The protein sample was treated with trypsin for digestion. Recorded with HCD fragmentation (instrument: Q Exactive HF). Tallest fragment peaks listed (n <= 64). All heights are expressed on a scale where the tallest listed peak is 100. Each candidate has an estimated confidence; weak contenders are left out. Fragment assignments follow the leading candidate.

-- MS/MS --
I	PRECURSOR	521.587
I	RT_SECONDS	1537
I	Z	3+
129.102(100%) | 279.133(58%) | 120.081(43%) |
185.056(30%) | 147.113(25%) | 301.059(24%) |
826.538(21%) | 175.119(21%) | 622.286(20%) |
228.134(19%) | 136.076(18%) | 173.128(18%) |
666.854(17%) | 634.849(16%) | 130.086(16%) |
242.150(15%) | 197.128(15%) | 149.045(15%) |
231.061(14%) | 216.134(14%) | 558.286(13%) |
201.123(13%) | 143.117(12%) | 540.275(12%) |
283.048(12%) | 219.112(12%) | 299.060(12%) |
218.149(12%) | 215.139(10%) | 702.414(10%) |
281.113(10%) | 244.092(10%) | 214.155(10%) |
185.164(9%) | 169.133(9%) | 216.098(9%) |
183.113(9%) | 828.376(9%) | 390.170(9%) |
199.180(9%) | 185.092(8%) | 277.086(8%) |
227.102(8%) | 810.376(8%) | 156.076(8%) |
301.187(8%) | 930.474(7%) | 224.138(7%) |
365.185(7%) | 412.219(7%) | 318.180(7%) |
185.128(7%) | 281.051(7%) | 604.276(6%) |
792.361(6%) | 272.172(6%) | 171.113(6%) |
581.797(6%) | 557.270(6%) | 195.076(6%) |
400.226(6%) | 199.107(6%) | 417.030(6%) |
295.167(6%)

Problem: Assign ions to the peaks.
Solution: 147.113 [y1 +K] | 218.149 [y2 +A] | 365.185 [y3 +M[Oxidation]] | 622.286 [y5 +EQ] | 581.797 [y10^2] | 666.854 [y12^2 +GI] | 231.061 [b2 +DN[Deamidated]] | 557.270 [b5 +GIR] | 828.376 [b8 +PSS] | 129.102 [y1-18] | 130.086 [y1-17] | 201.123 [y2-17] | 301.187 [y3-64] | 558.286 [y5-64] | 604.276 [y5-18] | 634.849 [y12-64^2] | 810.376 [b8-18]

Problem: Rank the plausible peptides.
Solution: DN[Deamidated]GIRPSSLEQM[Oxidation]AK 0.98

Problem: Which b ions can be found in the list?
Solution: b2, b5 and b8.

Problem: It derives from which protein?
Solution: Trifunctional enzyme subunit beta, mitochondrial (Hadhb, Q99JY0), residues 279 to 292.

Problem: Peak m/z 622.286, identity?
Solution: For m/z 622.286, the assignment is y5: the last 5 residues (EQMAK), charge 1+.